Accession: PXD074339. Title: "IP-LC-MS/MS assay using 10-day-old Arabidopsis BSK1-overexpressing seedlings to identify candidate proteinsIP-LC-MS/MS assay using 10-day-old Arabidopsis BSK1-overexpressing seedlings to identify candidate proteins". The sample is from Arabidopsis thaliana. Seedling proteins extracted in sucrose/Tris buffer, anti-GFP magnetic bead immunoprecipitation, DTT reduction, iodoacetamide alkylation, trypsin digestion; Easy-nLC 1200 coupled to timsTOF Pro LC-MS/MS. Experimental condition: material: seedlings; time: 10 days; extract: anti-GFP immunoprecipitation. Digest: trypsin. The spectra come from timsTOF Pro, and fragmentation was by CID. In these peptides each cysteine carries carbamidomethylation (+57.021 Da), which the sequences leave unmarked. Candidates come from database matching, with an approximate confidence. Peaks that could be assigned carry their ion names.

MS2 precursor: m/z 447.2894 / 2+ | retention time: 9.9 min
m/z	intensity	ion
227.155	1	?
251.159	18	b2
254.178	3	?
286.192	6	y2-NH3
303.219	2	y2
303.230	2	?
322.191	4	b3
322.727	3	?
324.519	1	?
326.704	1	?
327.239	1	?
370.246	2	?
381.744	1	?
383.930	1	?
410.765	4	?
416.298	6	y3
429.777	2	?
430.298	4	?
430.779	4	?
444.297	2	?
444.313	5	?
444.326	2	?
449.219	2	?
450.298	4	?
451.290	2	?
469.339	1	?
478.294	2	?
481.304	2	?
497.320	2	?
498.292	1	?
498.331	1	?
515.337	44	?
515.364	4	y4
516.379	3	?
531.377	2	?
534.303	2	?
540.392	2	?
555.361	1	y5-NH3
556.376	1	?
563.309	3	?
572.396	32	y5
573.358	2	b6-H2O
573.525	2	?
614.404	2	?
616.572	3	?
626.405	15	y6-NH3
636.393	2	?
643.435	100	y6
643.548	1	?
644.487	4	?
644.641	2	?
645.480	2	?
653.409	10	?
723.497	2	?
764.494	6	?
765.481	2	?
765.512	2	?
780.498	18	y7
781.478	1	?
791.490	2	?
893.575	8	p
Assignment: LHAGVLRK
Confidence in the match: 99%
PTMs: none
Calculated mass: 892.5607 Da
Share of listed intensity explained: 58%
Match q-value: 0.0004
Precursor neutral mass: 892.564 Da
Order not fixed by the main ion series: R7-K8